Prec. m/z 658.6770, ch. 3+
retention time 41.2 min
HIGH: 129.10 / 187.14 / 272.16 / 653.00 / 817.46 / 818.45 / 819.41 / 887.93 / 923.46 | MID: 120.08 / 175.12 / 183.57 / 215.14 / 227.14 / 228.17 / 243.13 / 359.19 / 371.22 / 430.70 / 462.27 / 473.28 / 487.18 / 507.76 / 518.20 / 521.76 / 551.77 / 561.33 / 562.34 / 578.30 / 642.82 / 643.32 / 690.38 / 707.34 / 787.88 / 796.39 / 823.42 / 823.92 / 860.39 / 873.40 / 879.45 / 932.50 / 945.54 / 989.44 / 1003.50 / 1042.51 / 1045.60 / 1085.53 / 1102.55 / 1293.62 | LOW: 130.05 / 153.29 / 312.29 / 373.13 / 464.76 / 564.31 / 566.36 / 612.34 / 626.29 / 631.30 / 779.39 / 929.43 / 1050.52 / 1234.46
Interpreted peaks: 175.12 (y1), 462.27 (y4), 561.33 (y5), 690.38 (y6), 819.41 (y7), 932.50 (y8), 1045.60 (y9), 823.42 (y14²⁺), 887.93 (y15²⁺), 923.46 (y16²⁺), 929.43 (b8), 1042.51 (b9), 521.76 (b9²⁺), 578.30 (b10²⁺), 642.82 (b11²⁺), 707.34 (b12²⁺), 272.16 (y5-H2O²⁺), 779.39 (y13-NH3²⁺), 653.00 (prec-NH3³⁺), 643.32 (b11²⁺ M+1), 823.92 (y14²⁺ M+1)
Interpretation: KAEAERDELIEEVSSLR [very strong]
Molecular formula: C82H140N24O32
Calculated monoisotopic mass: 1973.0065 Da
Precursor error: +1.3 ppm
Backbone bonds with an ion: 10 of 16
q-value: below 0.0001
Protein match: Non-muscle myosin heavy chain II (nmy-2, Q22869)
Location: 1713-1729
Organism: Caenorhabditis elegans
Measured neutral mass: 1973.009 Da

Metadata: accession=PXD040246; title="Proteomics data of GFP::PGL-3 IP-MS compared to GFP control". The sample was sourced from Caenorhabditis elegans. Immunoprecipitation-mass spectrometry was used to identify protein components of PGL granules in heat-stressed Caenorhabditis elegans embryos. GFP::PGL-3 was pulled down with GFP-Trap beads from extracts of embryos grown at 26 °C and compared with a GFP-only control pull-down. The sample: material: embryos; treatment: heat stress (26 °C); extract: GFP-Trap immunoprecipitation. Enzymatic digestion was performed using trypsin. Instrument: Orbitrap Exploris 480 (fragmentation by HCD).